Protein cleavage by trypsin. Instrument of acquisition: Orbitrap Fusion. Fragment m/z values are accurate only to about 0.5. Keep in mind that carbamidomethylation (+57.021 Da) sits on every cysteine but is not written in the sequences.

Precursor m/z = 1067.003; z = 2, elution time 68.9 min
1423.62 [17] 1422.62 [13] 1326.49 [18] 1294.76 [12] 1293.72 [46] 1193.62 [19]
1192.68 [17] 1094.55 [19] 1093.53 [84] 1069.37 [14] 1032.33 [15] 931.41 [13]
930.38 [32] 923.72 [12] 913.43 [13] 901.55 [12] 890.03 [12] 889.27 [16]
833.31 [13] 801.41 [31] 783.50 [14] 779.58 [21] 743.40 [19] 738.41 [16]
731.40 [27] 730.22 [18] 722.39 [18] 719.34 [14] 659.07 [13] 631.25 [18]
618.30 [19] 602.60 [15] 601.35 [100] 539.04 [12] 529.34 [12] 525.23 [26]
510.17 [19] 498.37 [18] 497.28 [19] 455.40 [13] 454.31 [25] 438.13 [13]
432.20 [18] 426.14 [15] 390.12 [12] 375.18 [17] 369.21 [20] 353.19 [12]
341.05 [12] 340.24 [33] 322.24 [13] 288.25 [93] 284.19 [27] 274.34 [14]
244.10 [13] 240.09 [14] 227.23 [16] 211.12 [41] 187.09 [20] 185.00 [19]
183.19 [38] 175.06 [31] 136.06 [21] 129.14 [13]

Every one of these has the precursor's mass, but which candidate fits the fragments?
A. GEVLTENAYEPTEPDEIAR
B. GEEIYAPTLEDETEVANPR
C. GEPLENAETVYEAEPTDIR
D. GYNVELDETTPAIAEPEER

The peptide is GEPLENAETVYEAEPTDIR (C). Count the b and y ions that match: 4 for A, 2 for B, 12 for C and 3 for D.

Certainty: 0.99
Ion assignments:
y1 175.06
y2 288.25
y5 601.35
y7 801.41
y8 930.38
y9 1093.53
y10 1192.68
y11 1293.72
y12 1422.62
b2 187.09
b3 284.19
y7-18 783.50
a4 369.21
y8-17 or a9 913.43
immonium Y 136.06
y8+i 931.41
y9+i 1094.55
y11+i 1294.76